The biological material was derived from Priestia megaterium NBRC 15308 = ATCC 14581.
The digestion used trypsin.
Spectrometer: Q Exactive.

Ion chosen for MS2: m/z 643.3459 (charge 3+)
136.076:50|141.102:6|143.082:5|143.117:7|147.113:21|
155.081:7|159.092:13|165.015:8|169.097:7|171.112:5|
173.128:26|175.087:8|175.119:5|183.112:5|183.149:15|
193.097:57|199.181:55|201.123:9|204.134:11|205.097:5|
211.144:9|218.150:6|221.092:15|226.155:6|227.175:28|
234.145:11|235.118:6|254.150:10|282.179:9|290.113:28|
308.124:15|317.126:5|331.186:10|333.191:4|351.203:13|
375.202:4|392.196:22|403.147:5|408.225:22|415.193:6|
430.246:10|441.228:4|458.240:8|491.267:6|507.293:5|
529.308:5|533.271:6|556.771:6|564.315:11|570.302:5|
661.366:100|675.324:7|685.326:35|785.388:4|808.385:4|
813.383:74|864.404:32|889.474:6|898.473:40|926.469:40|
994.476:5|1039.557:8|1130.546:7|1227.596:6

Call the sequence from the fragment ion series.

With a charge of 3+, the precursor at m/z 643.3459 amounts to 1927.016 Da as a neutral molecule.

y series from the C-terminal end, starting value H2O + H+ (19.018):
y1 147.113: +128.095 = K
y2 204.134: +57.021 = G
y3 351.203: +147.069 = F
y4 408.225: +57.022 = G
y5 507.293: +99.068 = V
y6 564.315: +57.022 = G
y7 661.366: +97.051 = P
y9 889.474: +228.108 = a mass that would fit D + L/I, or E + V, or M + P
What remains between the final y ion and the whole peptide (MH+)? 1038.55 = an open gap

From a start of one proton (1.007), the b ions read from the N-terminal end:
b2 143.082: +142.075 = tentatively A + A
b? 570.302: +427.220 = an open gap
b? 685.326: +115.024 = D
b? 813.383: +128.057 = Q
b? 926.469: +113.086 = L/I
b? 1039.557: +113.088 = L/I

Result: {142.075}{427.220}DQLL{228.108}PGVGFGK, incomplete where a mass is shown. Each L may be isoleucine.

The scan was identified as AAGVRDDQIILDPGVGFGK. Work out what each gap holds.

142.075 = AA (calculated 142.074)
427.220 = GVRD (calculated 427.218)
228.108 = LD (calculated 228.111)
Its calculated mass is 1927.016 Da, and the precursor gives 1927.016.

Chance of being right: 0.99
Marked peaks:
* 143.08 = b2
* 147.11 = y1
* 204.13 = y2
* 254.15 = y5 2+
* 331.19 = y7 2+
* 333.19 = y3-H2O
* 351.20 = y3
* 408.23 = y4
* 458.24 = int. PGVGF
* 507.29 = y5
* 564.32 = y6
* 570.30 = b6
* 661.37 = y7
* 685.33 = b7
* 785.39 = a8
* 813.38 = b8
* 889.47 = y9
* 898.47 = a9
* 926.47 = b9
* 1039.56 = b10